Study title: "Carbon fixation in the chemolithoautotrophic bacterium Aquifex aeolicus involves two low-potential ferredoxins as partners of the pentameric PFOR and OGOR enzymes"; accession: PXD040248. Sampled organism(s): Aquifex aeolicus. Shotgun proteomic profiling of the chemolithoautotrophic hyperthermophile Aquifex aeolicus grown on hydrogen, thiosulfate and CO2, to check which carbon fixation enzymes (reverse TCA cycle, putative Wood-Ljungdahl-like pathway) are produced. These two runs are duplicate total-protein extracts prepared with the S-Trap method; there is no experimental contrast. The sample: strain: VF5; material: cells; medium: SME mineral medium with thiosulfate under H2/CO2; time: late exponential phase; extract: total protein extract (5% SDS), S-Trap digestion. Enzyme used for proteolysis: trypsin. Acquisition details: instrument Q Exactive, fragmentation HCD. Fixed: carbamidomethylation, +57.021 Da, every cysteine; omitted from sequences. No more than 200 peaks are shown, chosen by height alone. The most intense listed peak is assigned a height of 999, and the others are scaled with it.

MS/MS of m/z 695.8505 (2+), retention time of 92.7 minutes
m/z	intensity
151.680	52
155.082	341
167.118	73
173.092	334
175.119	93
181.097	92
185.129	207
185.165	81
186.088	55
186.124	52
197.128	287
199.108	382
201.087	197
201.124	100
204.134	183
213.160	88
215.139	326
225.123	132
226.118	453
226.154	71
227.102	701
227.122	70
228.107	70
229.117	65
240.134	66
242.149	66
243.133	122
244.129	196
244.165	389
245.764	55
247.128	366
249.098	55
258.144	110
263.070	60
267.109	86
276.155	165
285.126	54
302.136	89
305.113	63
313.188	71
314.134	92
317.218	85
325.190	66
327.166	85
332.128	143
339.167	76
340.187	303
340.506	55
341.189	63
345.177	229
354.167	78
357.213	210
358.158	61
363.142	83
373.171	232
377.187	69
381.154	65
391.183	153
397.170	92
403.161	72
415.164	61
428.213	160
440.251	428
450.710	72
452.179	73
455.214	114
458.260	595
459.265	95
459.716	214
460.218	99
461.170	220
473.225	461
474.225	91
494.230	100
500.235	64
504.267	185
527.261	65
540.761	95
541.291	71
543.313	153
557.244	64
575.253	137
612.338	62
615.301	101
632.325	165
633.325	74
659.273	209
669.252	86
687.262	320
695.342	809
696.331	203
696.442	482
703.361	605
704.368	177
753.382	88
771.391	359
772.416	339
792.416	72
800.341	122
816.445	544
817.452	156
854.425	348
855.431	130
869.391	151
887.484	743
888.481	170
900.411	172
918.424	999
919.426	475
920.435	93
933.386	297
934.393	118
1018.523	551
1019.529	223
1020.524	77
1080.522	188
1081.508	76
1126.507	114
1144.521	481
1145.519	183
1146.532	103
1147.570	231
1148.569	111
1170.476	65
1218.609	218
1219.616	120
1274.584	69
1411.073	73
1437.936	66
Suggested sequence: ATAEMALAQLDEK, confident, 99%
PTMs: none; Mass error: +3.9 ppm; Cleavages seen: 10 of 12; Organism: Aquifex aeolicus; Precursor neutral mass: 1389.686 Da
Peak labels: 155.082: b2-18, 173.092: b2, 226.118: b3-18, 227.122: b3-18 13C, 244.129: b3, 258.144: y2-18, 276.155: y2, 302.136: int(TAE), 313.188: int(LAQ), 332.128: int(AEM), 345.177: a4, 373.171: b4, 391.183: y3, 428.213: int(AQLD), 504.267: y4, 557.244: b6-18, 575.253: b6, 615.301: y5-17, 632.325: y5, 633.325: y5 13C, 703.361: y6, 704.368: y6 13C, 816.445: y7, 817.452: y7 13C, 887.484: y8, 888.481: y8 13C, 1018.523: y9, 1019.529: y9 13C, 1020.524: y9 13C2, 1147.570: y10, 1148.569: y10 13C, 1218.609: y11, 1219.616: y11 13C
Likely interfering peptide: KDITPTDM[Oxidation]PELD, charge 2, m/z 695.82; its peaks: 247.128: y2, 357.213: b3, 458.260: b4, 473.225: y4, 771.391: b7, 918.424: b8, 933.386: y8, 1144.521: b10